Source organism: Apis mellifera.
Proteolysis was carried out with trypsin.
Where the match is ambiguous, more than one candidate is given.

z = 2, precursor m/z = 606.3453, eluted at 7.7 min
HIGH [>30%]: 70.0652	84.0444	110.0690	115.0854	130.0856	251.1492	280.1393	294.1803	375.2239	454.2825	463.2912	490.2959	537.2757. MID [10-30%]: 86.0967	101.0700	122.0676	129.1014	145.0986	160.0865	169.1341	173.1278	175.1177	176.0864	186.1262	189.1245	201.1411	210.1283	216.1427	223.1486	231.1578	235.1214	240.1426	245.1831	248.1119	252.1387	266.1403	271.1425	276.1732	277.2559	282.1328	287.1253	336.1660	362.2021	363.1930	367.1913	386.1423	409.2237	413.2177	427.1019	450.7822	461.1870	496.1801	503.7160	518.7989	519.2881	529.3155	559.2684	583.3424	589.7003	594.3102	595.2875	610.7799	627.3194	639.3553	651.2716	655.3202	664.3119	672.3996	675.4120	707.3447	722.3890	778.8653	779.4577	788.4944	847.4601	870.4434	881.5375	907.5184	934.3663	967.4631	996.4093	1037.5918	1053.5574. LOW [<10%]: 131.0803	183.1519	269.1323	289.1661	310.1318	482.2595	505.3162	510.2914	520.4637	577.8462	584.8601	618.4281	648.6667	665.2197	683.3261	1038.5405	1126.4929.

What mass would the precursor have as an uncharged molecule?
Computed: 1210.676 Da. Method: (m/z − 1.00728) × 2.

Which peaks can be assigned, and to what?
imm P (70.07), imm Q-NH3 (84.04), imm L/I (86.10), imm Q (101.07), imm H (110.07), y1-H2O (129.10), y1-NH3 (130.09), a2 (131.08), b5++ (269.13), y2-H2O (276.17), b3 (287.13), y2 (294.18), y8++ (463.29), y4 (490.30), y9-NH3++ (518.80), b5 (537.28), y10++ (577.85), b6 (594.31), y6 (675.41), b7 (722.39), y7 (788.49)

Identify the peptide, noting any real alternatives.
GTQHLGKPVFK
P(correct): 99%

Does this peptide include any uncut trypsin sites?
No, none.

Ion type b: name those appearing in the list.
b3, b5, b6 and b7.